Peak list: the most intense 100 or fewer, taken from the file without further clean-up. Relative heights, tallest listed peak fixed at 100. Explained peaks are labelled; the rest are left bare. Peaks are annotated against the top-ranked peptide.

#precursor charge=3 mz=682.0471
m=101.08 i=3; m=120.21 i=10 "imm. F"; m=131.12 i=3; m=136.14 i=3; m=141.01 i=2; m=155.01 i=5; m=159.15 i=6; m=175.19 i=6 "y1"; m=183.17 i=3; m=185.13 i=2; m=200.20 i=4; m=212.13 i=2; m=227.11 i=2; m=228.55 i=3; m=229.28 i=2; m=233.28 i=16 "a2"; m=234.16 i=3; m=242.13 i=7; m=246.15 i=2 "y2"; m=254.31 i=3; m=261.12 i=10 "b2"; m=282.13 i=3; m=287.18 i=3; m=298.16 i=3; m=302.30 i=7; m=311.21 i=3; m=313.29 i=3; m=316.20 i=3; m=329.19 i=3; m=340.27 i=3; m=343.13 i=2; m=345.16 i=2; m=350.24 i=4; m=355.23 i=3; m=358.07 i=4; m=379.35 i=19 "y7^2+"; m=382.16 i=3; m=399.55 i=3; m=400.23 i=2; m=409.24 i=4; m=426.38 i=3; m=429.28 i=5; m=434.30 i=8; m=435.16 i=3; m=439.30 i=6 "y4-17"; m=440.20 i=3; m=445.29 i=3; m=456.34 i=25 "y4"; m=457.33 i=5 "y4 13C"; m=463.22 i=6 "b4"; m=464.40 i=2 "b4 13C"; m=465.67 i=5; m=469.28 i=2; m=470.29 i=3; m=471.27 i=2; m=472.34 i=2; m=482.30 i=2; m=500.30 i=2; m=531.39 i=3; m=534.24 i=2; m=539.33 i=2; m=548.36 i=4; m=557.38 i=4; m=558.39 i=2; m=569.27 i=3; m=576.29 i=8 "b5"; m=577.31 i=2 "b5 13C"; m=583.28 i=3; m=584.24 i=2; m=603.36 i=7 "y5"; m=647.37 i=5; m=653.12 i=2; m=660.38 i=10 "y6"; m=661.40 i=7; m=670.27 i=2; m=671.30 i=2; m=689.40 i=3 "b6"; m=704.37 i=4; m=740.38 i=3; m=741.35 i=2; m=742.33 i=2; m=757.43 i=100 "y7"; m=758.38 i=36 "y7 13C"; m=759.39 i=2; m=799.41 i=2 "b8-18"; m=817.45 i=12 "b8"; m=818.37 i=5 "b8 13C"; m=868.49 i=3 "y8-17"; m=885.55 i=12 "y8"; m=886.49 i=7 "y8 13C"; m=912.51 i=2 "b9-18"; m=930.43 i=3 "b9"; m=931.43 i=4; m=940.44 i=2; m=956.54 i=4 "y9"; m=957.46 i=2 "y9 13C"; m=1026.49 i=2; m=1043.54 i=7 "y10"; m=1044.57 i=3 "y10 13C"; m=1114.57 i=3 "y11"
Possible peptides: {"IFSDLLAGLASAQPGFPLAR": 0.99}
PTMs: none | Theoretical neutral mass: 2043.1153 Da | Precursor error: +2.0 ppm | Cleavages seen: 15 of 19 | Measured neutral mass: 2043.119 Da

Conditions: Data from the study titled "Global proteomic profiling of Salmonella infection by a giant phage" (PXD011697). Derived from Salmonella phage SPN3US. The sample: material: cells; medium: M9CA medium with glucose. The proteins had been digested by trypsin. Which instrument? Orbitrap Fusion Lumos. MS2 resolution: low (0.5 m/z tolerance).